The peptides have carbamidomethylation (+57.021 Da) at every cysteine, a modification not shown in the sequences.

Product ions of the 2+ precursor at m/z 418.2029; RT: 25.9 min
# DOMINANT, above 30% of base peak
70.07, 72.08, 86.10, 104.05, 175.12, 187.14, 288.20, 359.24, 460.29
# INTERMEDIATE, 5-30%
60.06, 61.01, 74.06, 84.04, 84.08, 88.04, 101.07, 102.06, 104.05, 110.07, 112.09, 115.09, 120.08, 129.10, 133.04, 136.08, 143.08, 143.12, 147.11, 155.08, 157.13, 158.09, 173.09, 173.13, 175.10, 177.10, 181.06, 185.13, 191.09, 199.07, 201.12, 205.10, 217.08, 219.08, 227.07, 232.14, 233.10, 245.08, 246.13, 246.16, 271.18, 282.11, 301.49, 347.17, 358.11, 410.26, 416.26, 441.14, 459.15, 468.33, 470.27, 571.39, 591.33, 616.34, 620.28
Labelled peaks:
- y1, 175.12
- y2, 288.20
- y3, 359.24
- y4, 460.29
- y5, 591.33
- b2, 245.08
- y1-17, 158.09
- y2-17, 271.18
- b2-18, 227.07
- b3-18, 358.11
- b4-18, 459.15
- a1, 102.06
- a2, 217.08
- TA-18 internal, 155.08
- AL-28 internal, 157.13
- TA internal, 173.09
- AL internal, 185.13
- MT-28 internal, 205.10
- MT internal, 233.10
- imm T, 74.06
- imm E-18, 84.04
- imm L/I, 86.10
- imm D, 88.04
- imm M, 104.05
- imm R-17, 112.09
Best match: EDMTALR
Match confidence: 99%
Precursor mass error: +0.8 ppm; Cleavages seen: 5 of 6; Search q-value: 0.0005; From protein: L-cysteine:1D-myo-inositol 2-amino-2-deoxy-alpha-D-glucopyranoside ligase (mshC, A0ABY6I669); Organism: Streptomyces peucetius; Observed mass: 834.391 Da

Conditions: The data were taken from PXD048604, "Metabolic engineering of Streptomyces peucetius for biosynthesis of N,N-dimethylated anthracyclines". Sample organism: Streptomyces peucetius subsp. caesius. Protease for the digest: trypsin. Precursors were fragmented using HCD; instrument: Q Exactive HF.